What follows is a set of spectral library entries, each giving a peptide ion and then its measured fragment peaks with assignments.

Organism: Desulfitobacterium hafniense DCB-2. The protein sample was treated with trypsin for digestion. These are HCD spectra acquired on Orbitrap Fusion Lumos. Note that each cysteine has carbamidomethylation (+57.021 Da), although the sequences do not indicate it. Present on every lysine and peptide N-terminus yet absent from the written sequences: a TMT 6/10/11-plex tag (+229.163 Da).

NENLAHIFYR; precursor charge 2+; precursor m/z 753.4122
102.6094 6
103.4391 6
106.8306 8
110.0719 71 imm H
113.1748 6
113.9753 7
114.6015 9
117.1186 8
120.1330 6
120.1697 7
120.2244 7
133.3626 9
135.1137 8
136.1465 7
146.0750 8
146.5748 8
155.6595 10
158.0932 11 y1-NH3
168.8428 9
175.1200 32 y1
178.2506 100
178.2571 28
184.4145 9
197.4329 9
205.0728 12
209.1046 16
213.5789 9
223.1564 18
230.1716 34 intact tag
248.2292 9
251.1517 12
270.3992 11
273.3822 12
283.1463 14
321.1563 13 y2-NH3
321.5728 12
322.1890 20 internal-LAH
344.2154 10 b1
408.3875 10
441.2490 11
454.7481 19 b6++
455.2476 40 b2-H2O
473.2614 16 b2
581.4738 13
587.3028 36 b3
667.4866 12
679.3524 12
700.3848 17 b4
745.4015 24
771.4254 78 b5
807.4381 13
830.3938 11
909.4880 14
922.0408 12
1001.2832 11
1034.5626 17
1054.7108 11
1071.0999 16
1163.6099 15
1277.6560 15
1331.6615 17
1348.6897 49
1349.6907 60
1352.6951 32
Match confidence: very strong, 99%

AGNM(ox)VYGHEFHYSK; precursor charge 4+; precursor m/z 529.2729
110.0722 35 imm H
136.0769 42 imm Y
167.0943 6 internal-GH-CO
178.0627 3
195.0895 15 internal-GH
230.1724 13 intact tag
239.1162 3 internal-HE-CO
249.1006 3 internal-HE-H2O
255.6501 4
257.1422 3 internal-FH-CO
267.1114 8 internal-HE
273.1373 2 internal-HY-CO
278.1611 7
285.1374 6 internal-FH
301.1325 3 internal-HY
301.2105 5 b1
305.1849 17
306.1227 3 internal-GHE-H2O
310.1607 17
313.6983 11
324.1335 18 internal-GHE
340.1439 3
358.1546 13 internal-YGH
358.2329 13 b2
375.2596 5
376.2802 16 y1
382.2230 7 y4++
395.2310 4
396.1707 7 internal-HEF-H2O
414.1814 7 internal-HEF
444.2821 11 a3
455.7582 3 y5++
459.2033 3
463.3133 61 y2
471.2036 5 internal-GHEF
472.2772 100 b3
487.1986 9 internal-YGHE
492.2724 3
506.2699 4
520.2799 3 y6++
524.2720 3
527.3203 13
538.2695 3 b8++
555.3155 18 b4-CH4SO
570.7927 7
580.2692 3 b13+++
588.8096 6 y7++
602.7913 6 b9++
608.2642 3
617.3212 12 y8++
619.3144 25 b4
626.3789 48 y3
634.2687 5
644.3271 3
654.3850 5 b5-CH4SO
690.3892 3 a5
698.8539 12 y9++
718.3839 6 b5
743.3332 4
763.4385 19 y4
771.3286 4
874.4719 3 b7-CH4SO
910.5081 13 y5
1039.5518 5 y6
Match confidence: very strong, 99%

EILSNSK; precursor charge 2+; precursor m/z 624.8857
110.0717 4
133.0436 5
173.1504 7
175.1571 3
176.1604 4
178.2502 6
180.1027 5
186.1538 10
188.1605 9
230.1713 100 intact tag
230.1778 6
249.6488 10
273.2138 4
278.1597 16
301.2090 7
323.6644 4
331.2199 34 a1
359.2151 78 b1
376.2782 24 y1
429.2687 10
433.3002 25
444.3050 19 a2
463.3109 18 y2
472.3002 45 b2
548.3277 16
557.3904 5 a3
577.3548 15 y3
585.3850 27 b3
589.3007 6
604.3422 4
615.8801 3 prec-H2O++
616.3745 5 prec-NH3++
631.3655 16
644.4229 4 a4
646.3224 23
654.4074 3 b4-H2O
664.3873 35 y4
672.4176 14 b4
689.3649 8
695.3643 4
717.3599 17
744.4500 10
758.4661 4 a5
768.4513 4 b5-H2O
777.4719 25 y5
786.3810 4
786.4611 10 b5
849.3969 5
873.4941 6 b6
877.3915 7
890.5569 15 y6
891.5037 6
936.4285 4
946.4138 6
947.4157 8
964.4243 7
965.4266 8
1019.6003 10
1073.6184 6
1076.6260 8
1090.6403 23
1091.6378 28
1093.6471 24
1094.6453 31
Match confidence: very strong, 99%

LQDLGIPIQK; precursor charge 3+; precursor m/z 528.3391
101.0714 2 imm Q
120.0813 11
136.0763 8
159.0924 4
175.1197 4
178.2485 4
178.2552 9
183.1499 10
189.1241 4
211.1448 3
230.1712 27 intact tag
301.2087 4
301.2451 9
315.2608 2 a1
329.2402 24
343.2560 4 b1
357.7412 3 y4++
368.6812 3
375.6961 7
376.2776 8 y1
386.2979 2
390.2027 4
414.2933 10
429.3047 9
445.2536 3
457.2995 100
471.3150 2 b2
484.3473 2
487.3099 3 y2-NH3
500.3419 32
504.3368 14 y2
538.2756 3
539.2719 2
548.2767 3
586.3427 10 b3
608.3176 5
617.4216 5 y3
626.4465 2
643.3641 3
653.3201 2
665.3320 2
666.3340 5
667.3332 6
699.4266 5 b4
706.4187 2
714.4741 8 y4
726.3701 2
728.4528 2 a5
734.3517 2
735.3544 5
736.3536 7
741.4736 5
752.3620 3
753.3664 8
754.3650 13
755.3801 3
756.4482 21 b5
810.4964 2
827.4863 4
839.4571 3
841.5377 2 a6
842.4180 2
867.4501 4
869.5333 2 b6
Match confidence: very strong, 99%

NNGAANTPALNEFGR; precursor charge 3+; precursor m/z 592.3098
120.0812 5 imm F
141.1028 16 internal-PA-CO
143.0821 4 internal-AA
158.0930 7 y1-NH3
169.0978 21 internal-PA
170.0931 5
171.0771 4
175.1197 12 y1
178.2529 11
181.0979 6
186.0880 9 internal-AN
188.1036 3 internal-NT-CO
198.0880 3 internal-NT-H2O
215.1147 5 y2-NH3
216.0987 13 internal-NT
228.1354 3 internal-LN
229.6326 6
230.1712 9 intact tag
232.1413 8 y2
244.0938 6 internal-NE
258.1438 12
282.1824 6 internal-PAL
293.6622 3
344.2149 17 b1
357.1789 4 internal-LNE
362.1841 7 y3-NH3
379.2107 20 y3
391.1633 4 internal-NEF
396.2262 5 internal-PALN
427.7213 4
428.2171 3 internal-ALNE
430.2635 3 a2
436.7274 5
452.2397 7 y8++
458.2588 16 b2
462.7456 3
463.2444 4
487.2858 3 a3
508.2533 9 y4
515.2806 48 b3
525.2697 5 internal-PALNE
541.2966 4
558.3230 30 a4
569.2908 7 b4-NH3
586.3182 88 b4
605.2708 7 y5-NH3
622.2972 34 y5
629.3608 12 a5
633.2660 4
657.3554 60 b5
726.3790 4
735.3817 40 y6
743.4021 6 a6
754.3724 4 b6-NH3
771.3990 55 b6
806.4195 42 y7
811.4312 6
816.4037 7
828.4204 4
844.4507 6 a7
854.4363 3 b7-H2O
872.4473 10 b7
886.4478 7 y8-NH3
903.4726 100 y8
Match confidence: very strong, 99%

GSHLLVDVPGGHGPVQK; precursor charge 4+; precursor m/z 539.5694
110.0725 25 imm H
155.0833 7 internal-PG
162.1044 2
167.0946 7 internal-GH-CO
169.1354 4
185.1669 7 internal-LV-CO
187.1098 6 internal-VD-CO
195.0898 9 internal-GH
199.1827 5 internal-LL-CO
212.1054 5 internal-PGG
213.1621 4 internal-LV
215.1051 5 internal-VD
224.1168 3
227.1780 3 internal-LL
229.1321 5
230.1729 13 intact tag
233.1450 3
234.1012 2
242.1505 61
252.1120 4 internal-GGH
256.1482 64 b3++
280.1074 3
287.1952 3 b1
298.6933 11
312.6910 58 b4++
321.1708 20
328.1906 12 internal-LVD
337.1295 2
346.2331 5 a2
349.1661 14 internal-PGGH
350.7359 3 y4++
355.2361 7
369.2339 20 b5++
374.2286 19 b2
376.2808 20 y1
378.1930 4
379.2470 2 y5++
388.1776 3
406.1884 15 internal-PGGHG
418.7688 3 b6++
447.7774 12 y6++
458.7697 8
476.2835 25 b7++
483.2941 19 a3
487.3142 4 y2-NH3
493.2787 4 b3-H2O
504.3410 21 y2
504.7996 4 y8++
510.2879 2
511.2893 100 b3
544.3214 9
553.3266 42 y9++
596.3796 4 a4
602.8613 6 y10++
603.4105 6 y3
624.3747 16 b4
660.3754 2 y11++
700.4644 22 y4
709.9102 3 y12++
737.4603 4 b5
757.4862 32 y5
951.5583 5 b7
1008.5906 3 y8
1105.6440 6 y9
Match confidence: very strong, 99%